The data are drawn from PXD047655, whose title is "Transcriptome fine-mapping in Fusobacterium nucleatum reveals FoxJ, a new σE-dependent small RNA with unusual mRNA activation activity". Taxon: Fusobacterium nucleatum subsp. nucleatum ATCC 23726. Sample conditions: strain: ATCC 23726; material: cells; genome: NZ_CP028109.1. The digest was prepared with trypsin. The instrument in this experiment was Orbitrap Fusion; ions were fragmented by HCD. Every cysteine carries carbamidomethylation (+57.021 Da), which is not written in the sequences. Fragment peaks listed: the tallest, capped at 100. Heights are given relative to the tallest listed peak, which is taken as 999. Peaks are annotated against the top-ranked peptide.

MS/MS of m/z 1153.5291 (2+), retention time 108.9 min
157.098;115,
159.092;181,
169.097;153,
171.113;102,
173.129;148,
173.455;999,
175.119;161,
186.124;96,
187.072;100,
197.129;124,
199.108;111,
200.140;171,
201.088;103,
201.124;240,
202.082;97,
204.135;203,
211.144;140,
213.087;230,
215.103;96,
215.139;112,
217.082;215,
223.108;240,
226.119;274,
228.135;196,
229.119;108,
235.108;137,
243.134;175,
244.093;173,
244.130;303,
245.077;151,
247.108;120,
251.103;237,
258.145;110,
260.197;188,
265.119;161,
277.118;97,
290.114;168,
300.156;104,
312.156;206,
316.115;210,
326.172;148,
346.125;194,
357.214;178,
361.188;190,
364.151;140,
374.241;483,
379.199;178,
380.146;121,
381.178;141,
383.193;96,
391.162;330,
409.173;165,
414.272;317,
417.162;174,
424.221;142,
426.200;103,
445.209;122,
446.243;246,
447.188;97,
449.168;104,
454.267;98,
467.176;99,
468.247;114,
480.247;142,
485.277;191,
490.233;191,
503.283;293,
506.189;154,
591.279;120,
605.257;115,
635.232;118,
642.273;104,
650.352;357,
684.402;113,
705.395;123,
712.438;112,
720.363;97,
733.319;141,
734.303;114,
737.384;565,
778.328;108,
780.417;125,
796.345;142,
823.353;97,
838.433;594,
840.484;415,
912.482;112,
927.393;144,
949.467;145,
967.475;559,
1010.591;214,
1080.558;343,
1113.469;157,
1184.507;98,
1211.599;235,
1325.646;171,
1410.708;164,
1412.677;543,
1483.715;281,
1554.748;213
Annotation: 260.197 -> y2 | 374.241 -> y3 | 503.283 -> y4 | 650.352 -> y5 | 737.384 -> y6 | 838.433 -> y7 | 967.475 -> y8 | 1080.558 -> y9 | 1211.599 -> y10 | 1325.646 -> y11 | 1412.677 -> y12 | 1483.715 -> y13 | 1554.748 -> y14 | 157.098 -> b2 | 244.130 -> b3 | 823.353 -> b8 | 357.214 -> y3-NH3 | 485.277 -> y4-H2O | 720.363 -> y6-NH3 | 949.467 -> y8-H2O | 226.119 -> b3-H2O | 490.233 -> b5-H2O | 605.257 -> b6-H2O | 734.303 -> b7-H2O | 316.115 -> internal DEA | 346.125 -> internal TDE | 364.151 -> internal SFE | 380.146 -> internal YTD | 391.162 -> internal FEN | 409.173 -> internal GSYT | 417.162 -> internal TDEA | 467.176 -> internal SYTD
Putative peptide: VGSYTDEAASNMIETSFENLK
Assignment confidence: 99%
Lower-ranked matches: none
Molecular formula: C98H152N24O38S; Calculated mass: 2305.0420 Da; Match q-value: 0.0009; Source protein: 4-phosphoerythronate dehydrogenase (pdxB, D5RE86); Species: Fusobacterium nucleatum; Measured neutral mass: 2305.044 Da; Peptide ends: one end was not made by the enzyme